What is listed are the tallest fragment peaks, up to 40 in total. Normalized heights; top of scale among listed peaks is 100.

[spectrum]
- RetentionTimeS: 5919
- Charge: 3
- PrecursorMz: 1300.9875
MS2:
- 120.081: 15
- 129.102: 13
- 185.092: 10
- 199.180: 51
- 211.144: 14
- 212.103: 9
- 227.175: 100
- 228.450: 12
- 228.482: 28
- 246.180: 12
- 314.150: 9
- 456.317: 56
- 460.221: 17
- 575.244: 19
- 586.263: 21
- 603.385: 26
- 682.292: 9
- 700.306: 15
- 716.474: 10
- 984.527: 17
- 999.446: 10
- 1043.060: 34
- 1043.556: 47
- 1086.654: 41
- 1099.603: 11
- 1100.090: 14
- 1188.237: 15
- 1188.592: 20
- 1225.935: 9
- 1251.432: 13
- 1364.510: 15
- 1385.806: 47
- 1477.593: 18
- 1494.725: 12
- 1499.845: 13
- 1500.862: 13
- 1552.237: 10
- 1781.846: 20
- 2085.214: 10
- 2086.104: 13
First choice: ILLPSFQDSEDDDDILPNMDKNPTTPSSVIFPLVK 90%
Modified residues: none; Error: +0.4 ppm; Matched intensity: 68%; Backbone bonds with an ion: 10 of 34; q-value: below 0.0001; Taxon: Homo sapiens; Measured neutral mass: 3899.941 Da; Residues whose order the peaks leave open: L3-I15, P17-K21, P23-T25, P26-V29, P32-L33, V34-K35
Peak assignments: 246.180 (y2+ +VK); 456.317 (y4+ +PL); 603.385 (y5+ +F); 716.474 (y6+ +I); 1086.654 (y10+); 1385.806 (y13+ +PTT); 1499.845 (y14+ +N); 1043.060 (y19++); 1099.603 (y20++ +L); 227.175 (b2+ +IL); 129.102 (y1-H2O+); 199.180 (a2+); 185.092 (int(PS)); 211.144 (int(LP)); 212.103 (int(PN)); 460.221 (int(PSFQ)); 575.244 (int(PSFQD)); 586.263 (int(PNMDK)); 700.306 (int(PNMDKN)); 120.081 (imm. F); 1043.556 (y19++ isotope)

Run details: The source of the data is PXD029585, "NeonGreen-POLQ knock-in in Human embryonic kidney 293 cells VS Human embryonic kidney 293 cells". Sample organism: Homo sapiens. Sample details: strain: HEK-293T; material: nuclear extract; extract: mNeonGreen-Trap immunoprecipitation. The peptides come from proteins digested with trypsin. The peptide ions were fragmented by HCD; the mass spectrometer was Orbitrap Exploris 480.